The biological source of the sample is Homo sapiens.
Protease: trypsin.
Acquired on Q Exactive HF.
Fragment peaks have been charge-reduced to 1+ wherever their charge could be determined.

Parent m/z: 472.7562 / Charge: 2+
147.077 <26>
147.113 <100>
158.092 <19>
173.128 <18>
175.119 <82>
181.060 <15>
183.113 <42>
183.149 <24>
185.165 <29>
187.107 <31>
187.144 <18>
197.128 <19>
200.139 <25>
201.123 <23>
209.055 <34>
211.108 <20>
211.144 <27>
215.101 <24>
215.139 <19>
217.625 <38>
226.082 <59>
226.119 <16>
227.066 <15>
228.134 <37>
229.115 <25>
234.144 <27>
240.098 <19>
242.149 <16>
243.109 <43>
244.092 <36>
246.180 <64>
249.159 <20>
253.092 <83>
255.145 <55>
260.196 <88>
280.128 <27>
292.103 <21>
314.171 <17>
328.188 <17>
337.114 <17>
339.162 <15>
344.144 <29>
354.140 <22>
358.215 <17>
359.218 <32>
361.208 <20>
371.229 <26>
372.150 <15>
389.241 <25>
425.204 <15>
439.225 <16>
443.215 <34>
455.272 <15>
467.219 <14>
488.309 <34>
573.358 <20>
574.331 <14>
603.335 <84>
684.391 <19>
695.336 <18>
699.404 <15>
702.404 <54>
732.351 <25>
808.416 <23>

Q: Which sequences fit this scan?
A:
* NQVDVEIK: very high

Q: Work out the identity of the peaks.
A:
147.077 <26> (?)
147.113 <100> (y(1)+)
158.092 <19> (?)
173.128 <18> (?)
175.119 <82> (?)
181.060 <15> (?)
183.113 <42> (?)
183.149 <24> (?)
185.165 <29> (?)
187.107 <31> (?)
187.144 <18> (?)
197.128 <19> (?)
200.139 <25> (?)
201.123 <23> (?)
209.055 <34> (?)
211.108 <20> (?)
211.144 <27> (?)
215.101 <24> (?)
215.139 <19> (?)
217.625 <38> (?)
226.082 <59> (b(2)-NH3+)
226.119 <16> (?)
227.066 <15> (?)
228.134 <37> (?)
229.115 <25> (?)
234.144 <27> (?)
240.098 <19> (?)
242.149 <16> (?)
243.109 <43> (b(2)+)
244.092 <36> (?)
246.180 <64> (?)
249.159 <20> (?)
253.092 <83> (?)
255.145 <55> (?)
260.196 <88> (y(2)+)
280.128 <27> (?)
292.103 <21> (?)
314.171 <17> (internal VDV)
328.188 <17> (?)
337.114 <17> (?)
339.162 <15> (?)
344.144 <29> (internal DVE)
354.140 <22> (?)
358.215 <17> (?)
359.218 <32> (?)
361.208 <20> (?)
371.229 <26> (y(3)-H2O+)
372.150 <15> (?)
389.241 <25> (y(3)+)
425.204 <15> (?)
439.225 <16> (?)
443.215 <34> (internal VDVE)
455.272 <15> (?)
467.219 <14> (?)
488.309 <34> (y(4)+)
573.358 <20> (?)
574.331 <14> (?)
603.335 <84> (y(5)+)
684.391 <19> (y(6)-H2O+)
695.336 <18> (?)
699.404 <15> (?)
702.404 <54> (y(6)+)
732.351 <25> (?)
808.416 <23> (?)

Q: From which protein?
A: Rac GTPase-activating protein 1 (RACGAP1, Q9H0H5), residues 77 to 84.

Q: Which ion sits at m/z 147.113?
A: The peak at m/z 147.113 is y(1)+: the last residue (K), charge 1+.

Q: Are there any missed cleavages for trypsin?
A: Missed cleavages: none.